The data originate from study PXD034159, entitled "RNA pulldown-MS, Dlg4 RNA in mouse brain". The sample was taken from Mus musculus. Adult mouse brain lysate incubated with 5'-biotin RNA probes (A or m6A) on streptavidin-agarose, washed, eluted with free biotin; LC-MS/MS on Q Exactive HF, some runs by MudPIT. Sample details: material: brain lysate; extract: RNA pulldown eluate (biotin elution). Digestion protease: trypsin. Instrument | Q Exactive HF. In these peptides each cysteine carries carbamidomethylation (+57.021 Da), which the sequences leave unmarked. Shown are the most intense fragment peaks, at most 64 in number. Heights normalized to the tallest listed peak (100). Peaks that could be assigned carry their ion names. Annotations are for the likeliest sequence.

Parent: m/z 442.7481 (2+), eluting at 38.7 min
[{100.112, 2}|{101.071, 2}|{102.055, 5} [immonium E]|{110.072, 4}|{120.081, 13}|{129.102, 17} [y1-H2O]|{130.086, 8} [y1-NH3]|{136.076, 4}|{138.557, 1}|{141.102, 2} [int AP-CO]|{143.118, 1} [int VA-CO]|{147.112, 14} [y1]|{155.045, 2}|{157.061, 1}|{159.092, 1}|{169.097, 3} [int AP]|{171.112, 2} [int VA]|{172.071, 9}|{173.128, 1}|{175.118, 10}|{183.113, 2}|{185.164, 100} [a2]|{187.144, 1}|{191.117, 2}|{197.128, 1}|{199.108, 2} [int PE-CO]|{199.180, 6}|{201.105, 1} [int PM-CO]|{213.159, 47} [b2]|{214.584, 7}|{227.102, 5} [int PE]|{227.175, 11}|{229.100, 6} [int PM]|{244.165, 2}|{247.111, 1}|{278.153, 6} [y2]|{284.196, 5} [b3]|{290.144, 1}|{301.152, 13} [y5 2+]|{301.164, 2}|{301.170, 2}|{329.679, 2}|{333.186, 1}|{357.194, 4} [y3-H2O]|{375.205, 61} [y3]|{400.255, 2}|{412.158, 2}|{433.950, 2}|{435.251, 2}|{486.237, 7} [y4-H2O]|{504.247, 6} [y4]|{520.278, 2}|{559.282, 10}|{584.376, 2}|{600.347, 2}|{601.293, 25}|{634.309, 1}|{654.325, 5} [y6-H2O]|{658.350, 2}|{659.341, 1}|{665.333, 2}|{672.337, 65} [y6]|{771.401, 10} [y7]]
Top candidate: LVAPEPMK [0.99]
Modified residues: none
Monoisotopic mass: 883.4837 Da
Error: -2.3 ppm
Matched intensity: 73%
Backbone bonds with an ion: 7 of 7
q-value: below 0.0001
From protein: N-terminal EF-hand calcium-binding protein 2 (Necab2, Q91ZP9)
Organism: Mus musculus
Stretches of unproven order: none